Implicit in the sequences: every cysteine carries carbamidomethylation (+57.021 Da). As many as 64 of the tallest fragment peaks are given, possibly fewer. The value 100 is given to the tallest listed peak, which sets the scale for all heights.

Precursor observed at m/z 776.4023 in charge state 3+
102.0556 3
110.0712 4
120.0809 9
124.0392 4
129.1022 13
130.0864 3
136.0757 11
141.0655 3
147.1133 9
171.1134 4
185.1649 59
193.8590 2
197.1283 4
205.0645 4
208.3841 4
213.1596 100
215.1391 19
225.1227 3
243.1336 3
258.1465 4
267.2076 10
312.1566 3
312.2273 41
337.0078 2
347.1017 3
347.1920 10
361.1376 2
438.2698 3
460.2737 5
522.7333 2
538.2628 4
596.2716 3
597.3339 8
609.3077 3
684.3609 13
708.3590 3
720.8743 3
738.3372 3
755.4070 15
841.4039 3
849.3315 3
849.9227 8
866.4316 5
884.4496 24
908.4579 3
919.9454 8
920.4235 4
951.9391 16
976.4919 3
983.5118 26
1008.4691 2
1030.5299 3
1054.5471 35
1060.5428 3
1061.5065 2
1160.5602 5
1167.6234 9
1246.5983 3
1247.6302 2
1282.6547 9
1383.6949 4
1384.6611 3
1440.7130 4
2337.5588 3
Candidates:
1) VLVIGM(+15.99)GNSGTDIAVEASHLAEK (very strong)
PTMs: oxidation on M6
Elemental formula: C99H167N27O35S
Monoisotopic mass: 2326.1839 Da
Precursor mass error: +0.5 ppm
Intensity explained: 77%
Bonds covered: 17 of 22
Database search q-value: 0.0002
Observed mass: 2326.185 Da
Ions assigned: immonium E 102.0556, immonium H 110.0712, y1-H2O 129.1022, y1-NH3 130.0864, y1 147.1133, int IG 171.1134, a2 185.1649, int GM(+15.99) 205.0645, b2 213.1596, y2-H2O 258.1465, b3 312.2273, y3 347.1920, y4 460.2737, y5 597.3339, y6 684.3609, y14++ 720.8743, y7 755.4070, y17-NH3++ 841.4039, y17++ 849.9227, y8-H2O 866.4316, y8 884.4496, y19-CH4SO++ 919.9454, y19++ 951.9391, y20-CH4SO++ 976.4919, y9 983.5118, y20++ 1008.4691, y10 1054.5471, b12 1160.5602, y11 1167.6234, y12 1282.6547, y13 1383.6949, y14 1440.7130

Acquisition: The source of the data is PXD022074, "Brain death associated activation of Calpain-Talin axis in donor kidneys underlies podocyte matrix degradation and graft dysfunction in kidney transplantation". Sample origin: Homo sapiens. Sample conditions: run type: fraction series; material: kidney cortex biopsy, pooled; fraction: gel slice 13. Digestion enzyme: trypsin. Instrument = Q Exactive HF.